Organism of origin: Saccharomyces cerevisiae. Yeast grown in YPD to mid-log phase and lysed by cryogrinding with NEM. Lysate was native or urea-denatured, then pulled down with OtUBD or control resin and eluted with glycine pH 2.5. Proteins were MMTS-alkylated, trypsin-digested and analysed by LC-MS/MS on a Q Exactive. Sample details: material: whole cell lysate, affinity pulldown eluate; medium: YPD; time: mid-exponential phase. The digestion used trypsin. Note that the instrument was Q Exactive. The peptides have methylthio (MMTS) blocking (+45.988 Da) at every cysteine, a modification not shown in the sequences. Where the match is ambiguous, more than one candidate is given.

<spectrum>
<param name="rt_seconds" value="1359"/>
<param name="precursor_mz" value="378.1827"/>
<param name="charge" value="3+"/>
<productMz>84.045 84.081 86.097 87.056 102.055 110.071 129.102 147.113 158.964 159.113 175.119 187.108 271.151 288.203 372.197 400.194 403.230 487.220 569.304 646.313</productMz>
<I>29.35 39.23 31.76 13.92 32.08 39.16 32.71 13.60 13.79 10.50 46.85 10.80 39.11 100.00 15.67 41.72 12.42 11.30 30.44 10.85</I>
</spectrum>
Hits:
1. RNESNEDIR (secure, 99%)
PTMs: none | Chemical formula: C43H73N17O19 | Calculated monoisotopic mass: 1131.5269 Da | Mass error: -0.5 ppm | Bonds covered: 6 of 8 | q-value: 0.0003 | From protein: ADP-ribosylation factor guanine nucleotide-exchange factor SEC7 (SEC7, P11075) | Taxon: Saccharomyces cerevisiae
Fragment assignments:
ion	m/z
y(1)+	175.12
y(2)+	288.20
y(3)+	403.23
y(5)+	646.31
b(2)+	271.15
b(3)+	400.19
b(4)+	487.22
a(3)+	372.20
Imm-E-H2O	84.05
Imm-L/I	86.10
Imm-N	87.06
Imm-E	102.06